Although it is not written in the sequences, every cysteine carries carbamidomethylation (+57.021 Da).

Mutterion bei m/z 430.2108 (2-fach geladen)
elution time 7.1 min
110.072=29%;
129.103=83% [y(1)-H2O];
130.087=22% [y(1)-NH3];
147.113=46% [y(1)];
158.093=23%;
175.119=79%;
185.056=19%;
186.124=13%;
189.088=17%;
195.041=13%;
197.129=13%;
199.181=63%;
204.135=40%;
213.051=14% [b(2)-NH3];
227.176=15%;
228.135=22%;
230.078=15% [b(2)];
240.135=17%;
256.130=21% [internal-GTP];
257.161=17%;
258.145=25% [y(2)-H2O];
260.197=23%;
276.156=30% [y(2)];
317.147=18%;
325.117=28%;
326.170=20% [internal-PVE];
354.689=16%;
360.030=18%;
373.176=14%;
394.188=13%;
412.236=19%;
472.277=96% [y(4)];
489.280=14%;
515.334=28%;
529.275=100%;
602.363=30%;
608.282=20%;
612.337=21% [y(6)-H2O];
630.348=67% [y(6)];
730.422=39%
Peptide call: DNGTPVEK - 0.99
PTMs: none
Elemental formula: C35H58N10O15
Theoretical neutral mass: 858.4083 Da
Share of listed intensity explained: 38%
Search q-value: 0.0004
Residues the ladder does not order: D1-N2, G3-T4, P5-V6

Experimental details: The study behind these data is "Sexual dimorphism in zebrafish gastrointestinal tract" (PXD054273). Taxon: Danio rerio. Sample details: material: gastrointestinal tract. The sample was digested using trypsin. Measured on Q Exactive HF (HCD).